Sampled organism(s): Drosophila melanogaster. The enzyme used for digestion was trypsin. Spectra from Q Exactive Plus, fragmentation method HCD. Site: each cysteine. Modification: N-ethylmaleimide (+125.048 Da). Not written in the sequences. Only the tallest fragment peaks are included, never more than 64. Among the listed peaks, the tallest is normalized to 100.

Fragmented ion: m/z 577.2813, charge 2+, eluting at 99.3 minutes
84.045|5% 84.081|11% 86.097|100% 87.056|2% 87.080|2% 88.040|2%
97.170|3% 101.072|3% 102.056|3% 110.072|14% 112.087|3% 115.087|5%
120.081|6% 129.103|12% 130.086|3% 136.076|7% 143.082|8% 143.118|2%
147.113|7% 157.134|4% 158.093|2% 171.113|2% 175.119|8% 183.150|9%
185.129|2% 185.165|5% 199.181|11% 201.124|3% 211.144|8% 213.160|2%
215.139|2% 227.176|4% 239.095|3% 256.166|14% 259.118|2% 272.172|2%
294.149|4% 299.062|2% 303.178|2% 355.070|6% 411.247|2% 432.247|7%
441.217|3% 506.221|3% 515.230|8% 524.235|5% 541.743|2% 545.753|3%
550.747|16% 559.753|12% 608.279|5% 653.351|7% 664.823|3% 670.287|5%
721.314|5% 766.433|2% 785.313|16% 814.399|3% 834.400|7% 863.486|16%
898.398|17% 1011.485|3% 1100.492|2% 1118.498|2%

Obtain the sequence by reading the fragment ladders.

Converting the precursor at m/z 577.2813 (2+) to neutral mass gives 1152.548 Da.

y series, read from the C-terminus, starting from water plus a proton (19.018):
y1 147.113: +128.095 = K
y2 294.149: +147.036 = M(+15.99)
y3 441.217: +147.068 = F
y5 670.287: +229.070 = a gap consistent with D + N
y6 785.313: +115.026 = D
y7 898.398: +113.085 = L/I
y8 1011.485: +113.087 = L/I
How far from the last y ion to MH+? 142.07 = perhaps A + A

b-ion ladder, read starting at the N-terminus, from a single proton (1.007):
b2 143.082: +142.075 = perhaps A + A
b3 256.166: +113.084 = L/I

Reading, N- to C-terminus: <142.075>LLD<229.070>FM(ox)K (unresolved stretches are given as masses). I and L are not distinguished.

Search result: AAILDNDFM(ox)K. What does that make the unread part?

AA accounts for the 142.075 gap (calc. 142.074).
ND accounts for the 229.070 gap (calc. 229.070).
Peptide mass: 1152.549 Da (calculated).

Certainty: 0.99
What each peak is:
imm K-NH3	84.081
imm L/I	86.097
imm N	87.056
imm D	88.040
a2	115.087
imm F	120.081
y1-H2O	129.103
y1-NH3	130.086
b2	143.082
y1	147.113
int AI-CO	157.134
int AI	185.129
int IL-CO	199.181
int IL	227.176
b3	256.166
y2	294.149
y3	441.217
y5	670.287
y6-CH4SO	721.314
y6	785.313
y7-CH4SO	834.400
y7	898.398
y8	1011.485